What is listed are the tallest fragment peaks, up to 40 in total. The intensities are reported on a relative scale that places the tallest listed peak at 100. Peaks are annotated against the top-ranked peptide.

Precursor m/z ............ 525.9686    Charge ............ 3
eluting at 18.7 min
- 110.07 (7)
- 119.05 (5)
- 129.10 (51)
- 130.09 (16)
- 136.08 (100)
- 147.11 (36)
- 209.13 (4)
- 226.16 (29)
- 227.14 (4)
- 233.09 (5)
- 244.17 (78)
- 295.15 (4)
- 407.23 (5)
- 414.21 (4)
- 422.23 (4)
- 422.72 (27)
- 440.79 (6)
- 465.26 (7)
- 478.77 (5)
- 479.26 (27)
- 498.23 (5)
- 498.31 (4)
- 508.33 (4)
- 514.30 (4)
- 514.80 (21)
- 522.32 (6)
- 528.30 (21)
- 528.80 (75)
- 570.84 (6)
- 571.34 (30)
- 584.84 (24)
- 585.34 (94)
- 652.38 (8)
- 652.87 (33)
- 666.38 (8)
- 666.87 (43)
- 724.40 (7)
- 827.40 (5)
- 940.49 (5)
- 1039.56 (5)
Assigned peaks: 136.08 [imm(Y)] | 585.34 [b10++] | 244.17 [y2] | 528.80 [b9++] | 129.10 [y1-H2O] | 666.87 [b11++] | 147.11 [y1] | 226.16 [y2-H2O] | 479.26 [b8++] | 422.72 [b7++] | 130.09 [y1-NH3] | 827.40 [b7-NH3] | 940.49 [b8-NH3] | 1039.56 [b9-NH3] | 407.23 [y3] | 414.21 [b7-NH3++] | 227.14 [y2-NH3]
Proposed peptide: SSN[Deamidated]RRIEIVLYPK
Est. probability: 90%
Modified residues: deamidation on N3 | Monoisotopic mass: 1574.8780 Da | Precursor mass error: +3.8 ppm | Bonds covered: 6 of 12 | Neutral mass: 1574.884 Da | Stretches of unproven order: S1-E7

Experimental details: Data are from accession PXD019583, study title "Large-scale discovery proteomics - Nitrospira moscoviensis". Sampled organism(s): Nitrospira moscoviensis. Digested with trypsin. Instrument of acquisition: Q Exactive.